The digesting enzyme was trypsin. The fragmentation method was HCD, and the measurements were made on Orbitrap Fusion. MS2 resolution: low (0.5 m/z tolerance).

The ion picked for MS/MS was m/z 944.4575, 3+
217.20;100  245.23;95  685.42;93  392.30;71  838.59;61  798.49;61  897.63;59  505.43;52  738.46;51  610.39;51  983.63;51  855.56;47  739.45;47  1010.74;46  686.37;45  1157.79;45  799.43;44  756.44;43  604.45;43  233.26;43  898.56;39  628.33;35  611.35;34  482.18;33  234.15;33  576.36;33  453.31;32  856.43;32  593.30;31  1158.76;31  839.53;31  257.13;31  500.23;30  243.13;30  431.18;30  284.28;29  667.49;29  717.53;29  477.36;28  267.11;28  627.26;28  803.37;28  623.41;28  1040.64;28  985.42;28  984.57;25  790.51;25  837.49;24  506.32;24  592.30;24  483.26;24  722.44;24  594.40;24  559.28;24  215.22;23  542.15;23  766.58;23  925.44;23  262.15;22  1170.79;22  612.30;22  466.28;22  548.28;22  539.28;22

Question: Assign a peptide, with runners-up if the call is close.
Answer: EAGQNQQVQNFGEPFFLVIHEGETL
Assignment confidence: 0.99

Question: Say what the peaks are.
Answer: y2-H2O at 215.22, y2 at 233.26, b5 at 500.23, y5 at 548.28, b6-H2O at 610.39, b6 at 628.33, y6-H2O at 667.49, y6 at 685.42, y6 iso1 at 686.37, b7-H2O at 738.46, b7 at 756.44, y7 at 798.49, b8-H2O at 837.49, b8 at 855.56, b8 iso1 at 856.43, y8 at 897.63, y8 iso1 at 898.56, y16^2 at 925.44, b9 at 983.63, b9 iso1 at 984.57, y9 at 1010.74, y10 at 1157.79, y10 iso1 at 1158.76

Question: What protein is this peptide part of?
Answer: Ubiquitin C-terminal hydrolase 13 (UBP13, Q84WU2), residues 1004 to 1028; number of other genes with the same peptide: 3.